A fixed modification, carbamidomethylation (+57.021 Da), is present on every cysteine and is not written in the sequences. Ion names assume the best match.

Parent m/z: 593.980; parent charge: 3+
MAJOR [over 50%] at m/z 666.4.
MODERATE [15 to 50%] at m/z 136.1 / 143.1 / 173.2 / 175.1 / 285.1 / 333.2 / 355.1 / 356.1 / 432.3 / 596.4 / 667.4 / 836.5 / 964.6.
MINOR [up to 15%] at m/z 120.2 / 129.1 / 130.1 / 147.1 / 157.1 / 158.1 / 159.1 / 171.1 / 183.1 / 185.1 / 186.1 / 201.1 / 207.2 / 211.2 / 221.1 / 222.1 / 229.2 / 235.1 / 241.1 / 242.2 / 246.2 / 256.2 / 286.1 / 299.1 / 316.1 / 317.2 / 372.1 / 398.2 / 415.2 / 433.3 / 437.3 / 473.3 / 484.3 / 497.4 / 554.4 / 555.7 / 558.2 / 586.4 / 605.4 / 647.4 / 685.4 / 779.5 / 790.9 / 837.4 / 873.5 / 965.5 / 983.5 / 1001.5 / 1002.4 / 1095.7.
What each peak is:
175.1  y1
246.2  y2
333.2  y3
432.3  y4
666.4  y6
779.5  y7
836.5  y8
964.6  y10
1095.7  y11
157.1  b2
256.2  b3
185.1  b4 2+
497.4  b6
554.4  b7
685.4  b8
873.5  b10
437.3  b10 2+
1001.5  b12
229.2  y2-NH3
316.1  y3-NH3
415.2  y4-NH3
983.5  b12-H2O
129.1  a2
136.1  immonium Y
433.3  y4 13C
667.4  y6 13C
837.4  y8 13C
965.5  y10 13C
1002.4  b12 13C
Sequences that fit: {"VGVLGAGMMGAGIAYVSAR": 0.99}
Mods: none
Elemental formula: C77H130N22O22S2
Explained intensity: 55%
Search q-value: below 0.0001
Protein: 3-hydroxyacyl-CoA dehydrogenase (MSMEG_5720, A0R465)
Position in protein: 328-346
Taxon: Mycolicibacterium smegmatis
Observed mass: 1778.918 Da

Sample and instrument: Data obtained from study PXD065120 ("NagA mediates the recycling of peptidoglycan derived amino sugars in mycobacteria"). The sample was prepared from Mycolicibacterium smegmatis. The protein sample was treated with trypsin for digestion. The measurements were made on Orbitrap Fusion. Expect fragment mass errors of up to 0.5 m/z.